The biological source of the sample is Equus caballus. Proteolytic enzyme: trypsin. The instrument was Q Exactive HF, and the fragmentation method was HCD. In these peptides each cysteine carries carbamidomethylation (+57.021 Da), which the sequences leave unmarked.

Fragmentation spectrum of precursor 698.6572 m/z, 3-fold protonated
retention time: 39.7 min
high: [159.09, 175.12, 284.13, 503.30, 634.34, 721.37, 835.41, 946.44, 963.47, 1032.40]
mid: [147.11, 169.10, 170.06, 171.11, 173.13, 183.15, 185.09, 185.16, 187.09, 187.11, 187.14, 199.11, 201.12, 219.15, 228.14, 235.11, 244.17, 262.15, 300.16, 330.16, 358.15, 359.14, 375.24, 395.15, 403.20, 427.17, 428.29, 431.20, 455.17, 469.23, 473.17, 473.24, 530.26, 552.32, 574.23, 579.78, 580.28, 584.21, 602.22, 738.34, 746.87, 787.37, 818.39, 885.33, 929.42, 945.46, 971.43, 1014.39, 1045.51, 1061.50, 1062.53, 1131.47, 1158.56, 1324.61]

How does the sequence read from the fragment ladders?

The precursor sits at m/z 698.6572 with charge 3+, so the neutral mass is 2092.950 Da.

The y series is read from the C-terminus and starts from water plus a proton (19.018):
y1 175.12: +156.10 = R
y2 262.15: +87.03 = S
y3 375.24: +113.09 = L/I
y4 503.30: +128.06 = Q
y5 634.34: +131.04 = M
y6 721.37: +87.03 = S
y7 835.41: +114.04 = N
y8 963.47: +128.06 = Q
y9 1062.53: +99.06 = V
y11 1324.61: +262.08 = maybe D + F, or D + M(+15.99), or M + M; order not shown
What remains between the final y ion and the whole peptide (MH+)? 769.35 = a gap that this step does not resolve

The b series is read from the N-terminus and starts from a proton (1.007):
b? 358.15: +357.14 = a gap that this step does not resolve
b? 473.17: +115.02 = D
b? 602.22: +129.05 = E
b? 885.33: +283.11 = a gap that this step does not resolve
b? 1032.40: +147.07 = F
b? 1131.47: +99.07 = V

b 602.22 plus y 1324.61 differs from the neutral mass plus two protons by 168.13 = a gap that this step does not resolve
b 885.33 plus y 1324.61 differs from the neutral mass plus two protons by 114.98 = D

These singly charged ions give only part of the sequence: [357.14]DE[168.13]DFVQNSMQLSR. Each L may be isoleucine.

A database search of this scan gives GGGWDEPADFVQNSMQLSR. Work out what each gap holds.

357.14 Da is GGGW, whose residues add up to 357.144.
168.13 Da is PA, whose residues add up to 168.090.
Calculated mass 2092.927 Da; observed 2092.950 Da.

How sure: 0.99
Annotation: y1 at 175.12, y2 at 262.15, y3 at 375.24, y4 at 503.30, y5 at 634.34, y6 at 721.37, y7 at 835.41, y8 at 963.47, y9 at 1062.53, y11 at 1324.61, y13²⁺ at 746.87, b4 at 358.15, b5 at 473.17, b6 at 602.22, b9 at 885.33, b10 at 1032.40, b11 at 1131.47, y7-NH3 at 818.39, y8-H2O at 945.46, y8-NH3 at 946.44, y9-NH3 at 1045.51, y13-NH3²⁺ at 738.34, b5-H2O at 455.17, b6-H2O at 584.21, b10-H2O at 1014.39, a4 at 330.16, a6 at 574.23, internal-PA at 169.10, internal-LS-CO at 173.13, internal-LS at 201.12, internal-VQ at 228.14, internal-PAD at 284.13, internal-GWD at 359.14, internal-PADF at 431.20, internal-PADFV at 530.26, immonium W at 159.09